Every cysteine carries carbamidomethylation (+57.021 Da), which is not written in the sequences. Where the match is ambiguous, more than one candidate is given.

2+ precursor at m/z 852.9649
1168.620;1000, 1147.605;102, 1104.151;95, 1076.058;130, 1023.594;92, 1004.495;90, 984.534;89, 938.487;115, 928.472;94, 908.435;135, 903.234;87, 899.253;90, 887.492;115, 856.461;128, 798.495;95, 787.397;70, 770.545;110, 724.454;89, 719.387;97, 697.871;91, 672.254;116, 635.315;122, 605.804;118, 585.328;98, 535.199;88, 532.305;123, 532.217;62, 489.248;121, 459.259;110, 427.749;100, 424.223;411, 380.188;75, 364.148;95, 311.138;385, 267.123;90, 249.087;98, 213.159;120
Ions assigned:
489.248: y3
887.492: y6
984.534: y7
1168.620: y9
311.138: b2
424.223: b3
213.159: internal LV
Rank 1: YFLLPSPWLVQWR (prob. 99%)
PTMs: none
Chemical formula: C87H121N19O17
Error: -2.1 ppm
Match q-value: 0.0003
Precursor neutral mass: 1703.915 Da

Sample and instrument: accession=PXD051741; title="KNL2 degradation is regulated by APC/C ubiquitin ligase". Sample: Arabidopsis thaliana. Sample details: extract: IgG bead affinity purification, in-gel tryptic digest. Digested with trypsin. Instrument for these spectra: maXis.